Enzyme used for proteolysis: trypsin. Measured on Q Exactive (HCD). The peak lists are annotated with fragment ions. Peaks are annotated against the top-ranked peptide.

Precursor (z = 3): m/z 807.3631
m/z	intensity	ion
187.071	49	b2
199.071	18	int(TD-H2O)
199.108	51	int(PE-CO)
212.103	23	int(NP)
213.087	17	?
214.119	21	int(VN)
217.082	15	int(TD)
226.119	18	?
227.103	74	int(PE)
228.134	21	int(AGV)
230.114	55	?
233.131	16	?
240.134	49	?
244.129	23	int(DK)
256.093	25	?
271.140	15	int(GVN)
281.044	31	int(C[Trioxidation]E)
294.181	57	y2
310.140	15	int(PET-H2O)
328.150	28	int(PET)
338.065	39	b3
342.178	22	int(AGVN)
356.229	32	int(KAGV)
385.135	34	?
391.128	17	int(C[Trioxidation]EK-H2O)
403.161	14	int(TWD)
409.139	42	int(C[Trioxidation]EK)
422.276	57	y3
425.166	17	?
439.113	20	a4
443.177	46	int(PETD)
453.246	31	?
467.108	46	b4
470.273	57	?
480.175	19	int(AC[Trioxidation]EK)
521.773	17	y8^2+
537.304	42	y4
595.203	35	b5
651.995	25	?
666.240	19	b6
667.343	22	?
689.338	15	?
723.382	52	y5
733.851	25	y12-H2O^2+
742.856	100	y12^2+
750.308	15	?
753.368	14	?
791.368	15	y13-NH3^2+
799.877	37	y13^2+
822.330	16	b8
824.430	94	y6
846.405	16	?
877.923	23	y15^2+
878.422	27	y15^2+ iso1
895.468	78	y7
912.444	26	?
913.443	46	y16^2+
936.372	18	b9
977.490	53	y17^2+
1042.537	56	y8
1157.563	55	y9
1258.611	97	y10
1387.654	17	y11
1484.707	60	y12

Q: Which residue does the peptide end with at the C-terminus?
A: K (lysine).

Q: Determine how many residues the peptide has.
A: It has 21 residues.

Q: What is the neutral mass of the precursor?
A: 2419.067 Da, obtained as 3 × (m/z − 1.00728).

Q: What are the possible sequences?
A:
* DAC[Trioxidation]EKAGVNPETDFATWDKFK: strong, 90%

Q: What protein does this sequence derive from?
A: Extracellular solute-binding protein family 1 (Cthe_1020, A3DE73, Acetivibrio thermocellus), residues 172 to 192.